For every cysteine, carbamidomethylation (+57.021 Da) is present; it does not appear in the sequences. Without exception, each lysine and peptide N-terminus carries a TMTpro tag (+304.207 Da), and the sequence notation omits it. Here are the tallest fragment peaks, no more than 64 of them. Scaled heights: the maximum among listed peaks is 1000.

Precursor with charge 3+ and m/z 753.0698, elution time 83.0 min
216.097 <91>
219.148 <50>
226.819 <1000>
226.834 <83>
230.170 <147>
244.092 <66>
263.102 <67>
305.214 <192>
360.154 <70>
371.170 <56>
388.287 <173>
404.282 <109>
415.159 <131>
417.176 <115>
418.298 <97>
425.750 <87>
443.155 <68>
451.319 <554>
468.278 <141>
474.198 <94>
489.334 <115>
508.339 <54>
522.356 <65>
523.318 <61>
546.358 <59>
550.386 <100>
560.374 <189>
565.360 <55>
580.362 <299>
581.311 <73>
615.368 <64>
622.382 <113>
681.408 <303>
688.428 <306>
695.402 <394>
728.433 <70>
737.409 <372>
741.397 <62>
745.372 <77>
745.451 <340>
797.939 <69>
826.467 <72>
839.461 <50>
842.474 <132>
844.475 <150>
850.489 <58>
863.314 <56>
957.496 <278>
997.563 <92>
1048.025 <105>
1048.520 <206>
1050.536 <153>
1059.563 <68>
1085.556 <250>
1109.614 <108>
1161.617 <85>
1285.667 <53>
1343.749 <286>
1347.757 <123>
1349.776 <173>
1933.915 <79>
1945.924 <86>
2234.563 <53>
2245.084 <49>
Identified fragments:
m/z 451.32: y(1) +K
m/z 580.36: y(2) +E
m/z 681.41: y(3) +T
m/z 844.48: y(4) +Y
m/z 1059.56: y(6) +SQ
m/z 468.28: b(1) +Y
m/z 695.40: b(3) +LN
m/z 842.47: b(4) +F
m/z 957.50: b(5) +D
m/z 1085.56: b(6) +Q
m/z 1285.67: b(8) +LS
m/z 826.47: y(4)-H2O
m/z 305.21: intact tag
Sequence: YLNFDQLSQYTEK - 99%
Mass error: -2.1 ppm; Bond coverage: 11 of 12; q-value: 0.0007; Measured neutral mass: 2256.188 Da; Order taken from the database: L2-N3
Probably co-isolated: IAAQGPFDGVFIDGNK, 3+, precursor 753.09. Ions: b(2) 489.33, b(3) 560.37, y(2) 565.36, y(3) 622.38, b(4) 688.43, y(4) 737.41, b(5) 745.45, y(5) 850.49, y(6) 997.56, b(9) 1161.62

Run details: The sample was digested using trypsin. The peptides were measured on Orbitrap Fusion Lumos.